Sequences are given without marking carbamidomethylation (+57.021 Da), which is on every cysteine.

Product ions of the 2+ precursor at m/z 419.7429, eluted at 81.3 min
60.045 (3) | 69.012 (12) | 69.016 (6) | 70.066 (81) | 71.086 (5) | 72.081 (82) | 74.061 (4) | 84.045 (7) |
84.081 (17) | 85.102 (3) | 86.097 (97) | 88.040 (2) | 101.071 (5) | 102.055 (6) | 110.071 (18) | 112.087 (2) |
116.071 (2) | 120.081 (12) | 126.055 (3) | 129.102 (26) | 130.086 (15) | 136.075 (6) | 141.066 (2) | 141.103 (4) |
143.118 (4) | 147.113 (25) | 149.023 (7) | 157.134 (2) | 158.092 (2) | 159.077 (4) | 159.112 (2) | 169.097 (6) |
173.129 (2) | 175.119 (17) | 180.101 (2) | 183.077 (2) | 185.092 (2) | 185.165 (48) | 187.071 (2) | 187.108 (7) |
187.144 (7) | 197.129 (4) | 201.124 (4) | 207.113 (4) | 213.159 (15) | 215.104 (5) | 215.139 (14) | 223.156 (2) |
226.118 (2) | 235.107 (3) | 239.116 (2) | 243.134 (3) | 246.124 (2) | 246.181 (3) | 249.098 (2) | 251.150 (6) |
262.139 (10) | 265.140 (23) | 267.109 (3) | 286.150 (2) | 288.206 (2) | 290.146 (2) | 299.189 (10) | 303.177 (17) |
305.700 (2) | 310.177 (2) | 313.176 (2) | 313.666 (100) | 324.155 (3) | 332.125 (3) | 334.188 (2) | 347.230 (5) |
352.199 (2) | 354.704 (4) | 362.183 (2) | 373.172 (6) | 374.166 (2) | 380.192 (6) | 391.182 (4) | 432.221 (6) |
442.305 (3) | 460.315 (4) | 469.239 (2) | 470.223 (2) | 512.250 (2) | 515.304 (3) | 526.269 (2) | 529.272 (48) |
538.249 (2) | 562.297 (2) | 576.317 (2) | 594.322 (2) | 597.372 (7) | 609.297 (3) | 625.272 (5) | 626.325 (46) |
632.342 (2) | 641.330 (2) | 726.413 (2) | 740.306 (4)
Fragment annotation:
- y1, 175.119
- y2, 303.177
- y3, 432.221
- y4, 529.272
- y4^2, 265.140
- y5, 626.325
- y5^2, 313.666
- b2, 213.159
- y1-NH3, 158.092
- y2-NH3, 286.150
- y4-NH3, 512.250
- y5-NH3, 609.297
- a2, 185.165
- internal VP, 197.129
- internal PPE, 324.155
- immonium P, 70.066
- immonium V, 72.081
- immonium E-H2O, 84.045
- immonium L/I, 86.097
- immonium Q, 101.071
- immonium E, 102.055
- immonium R-NH3, 112.087
Possible identities:
#1 IVPPEQR [secure, 99%]
Formula: C37H63N11O11 | Calculated mass: 837.4709 Da | Precursor error: +0.5 ppm | Explained intensity: 62% | Backbone bonds with an ion: 5 of 6 | Protein match: Caveolae-associated protein 4a (cavin4a, A1L260) | Protein positions: 238-244 | Protein's organism: Danio rerio | Measured neutral mass: 837.471 Da | Order not fixed by the main ion series: I1-V2

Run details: The sample material stems from Danio rerio. TCA precipitation, PreOmics iST tryptic digestion, C18 nanoLC (180 min gradient), Q Exactive Plus DDA top10 positive mode, label-free spectral counts. Conditions of this sample: material: whole brain homogenate. The enzyme used for digestion was trypsin.